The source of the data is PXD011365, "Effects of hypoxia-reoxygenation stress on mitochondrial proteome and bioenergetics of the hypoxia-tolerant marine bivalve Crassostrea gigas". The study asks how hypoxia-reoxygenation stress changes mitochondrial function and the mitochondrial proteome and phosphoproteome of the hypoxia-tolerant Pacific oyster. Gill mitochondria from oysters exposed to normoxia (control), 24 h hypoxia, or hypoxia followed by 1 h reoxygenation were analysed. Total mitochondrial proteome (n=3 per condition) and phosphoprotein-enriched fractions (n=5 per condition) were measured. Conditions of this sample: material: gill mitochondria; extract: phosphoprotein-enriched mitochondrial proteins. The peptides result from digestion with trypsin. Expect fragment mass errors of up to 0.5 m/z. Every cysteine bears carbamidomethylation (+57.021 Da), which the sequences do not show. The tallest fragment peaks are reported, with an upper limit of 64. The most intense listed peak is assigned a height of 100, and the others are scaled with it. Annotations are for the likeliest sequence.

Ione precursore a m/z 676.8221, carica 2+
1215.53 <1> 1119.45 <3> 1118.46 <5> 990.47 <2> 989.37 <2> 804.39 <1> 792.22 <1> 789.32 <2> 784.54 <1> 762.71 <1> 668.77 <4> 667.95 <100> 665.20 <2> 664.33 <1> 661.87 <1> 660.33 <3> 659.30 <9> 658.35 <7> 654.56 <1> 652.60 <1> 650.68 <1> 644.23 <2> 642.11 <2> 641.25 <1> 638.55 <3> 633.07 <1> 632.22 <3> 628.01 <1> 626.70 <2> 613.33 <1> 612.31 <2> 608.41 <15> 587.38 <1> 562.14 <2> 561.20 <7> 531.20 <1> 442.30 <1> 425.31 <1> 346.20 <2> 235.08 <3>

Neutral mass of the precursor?
The neutral mass is 1351.630 Da, from (m/z − 1.00728) × 2.

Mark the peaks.
235.08 is b_2, 608.41 is y_11 2+, 658.35 is y_6, 667.95 is precursor-H2O 2+, 789.32 is y_7, 989.37 is y_9, 1118.46 is y_10, 1119.45 is y_10 isotope

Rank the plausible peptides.
HPEAEMAQNAVR (prob. 0.99)

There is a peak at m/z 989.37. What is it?
m/z 989.37 corresponds to y_9, i.e. the last 9 residues (AEMAQNAVR), charge 1+.

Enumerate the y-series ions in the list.
y6, y7, y9, y10 and y11.

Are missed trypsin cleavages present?
None.